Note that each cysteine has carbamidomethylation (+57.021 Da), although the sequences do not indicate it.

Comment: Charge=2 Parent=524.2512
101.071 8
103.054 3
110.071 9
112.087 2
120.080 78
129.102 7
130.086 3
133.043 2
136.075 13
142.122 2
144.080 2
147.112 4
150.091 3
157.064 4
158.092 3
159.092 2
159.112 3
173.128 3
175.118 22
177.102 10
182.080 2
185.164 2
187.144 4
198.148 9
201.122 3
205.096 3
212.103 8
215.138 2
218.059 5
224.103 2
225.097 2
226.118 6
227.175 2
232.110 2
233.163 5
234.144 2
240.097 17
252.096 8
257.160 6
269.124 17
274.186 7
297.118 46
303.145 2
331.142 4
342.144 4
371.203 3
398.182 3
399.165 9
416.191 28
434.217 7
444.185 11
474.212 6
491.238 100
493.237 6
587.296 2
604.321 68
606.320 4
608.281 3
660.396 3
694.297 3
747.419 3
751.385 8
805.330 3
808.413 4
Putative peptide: [Gln->pyro-Glu]-QGAGFLGCVR
Conf.: 0.90
Modifications: cyclisation to pyroglutamate on the N-terminus
Bond coverage: 7 of 9
Measured neutral mass: 1046.488 Da
Residues whose order the peaks leave open: Q1-A3
Interpreted peaks: 491.238 is y4; 120.080 is imm F; 604.321 is y5; 297.118 is b4; 416.191 is a5; 175.118 is y1; 269.124 is a4; 240.097 is b3; 444.185 is b5; 177.102 is int. GF-CO; 751.385 is y6; 212.103 is a3; 101.071 is imm Q; 434.217 is y3; 274.186 is y2; 257.160 is y2-NH3; 474.212 is y4-NH3; 218.059 is int. GC; 808.413 is y7; 331.142 is int. LGC; 205.096 is int. GF; 158.092 is y1-NH3; 133.043 is imm C(cam); 587.296 is y5-NH3; 112.087 is imm R-NH3

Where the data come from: The sample comes from Homo sapiens. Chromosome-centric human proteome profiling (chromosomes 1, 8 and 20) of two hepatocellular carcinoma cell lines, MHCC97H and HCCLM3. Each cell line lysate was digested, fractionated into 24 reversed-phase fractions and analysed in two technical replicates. Conditions of this sample: run type: fraction series; strain: MHCC97H; material: cells; health: hepatocellular carcinoma; method: Q Exactive, data-dependent LC-MS/MS. For these spectra the fragmentation method was HCD.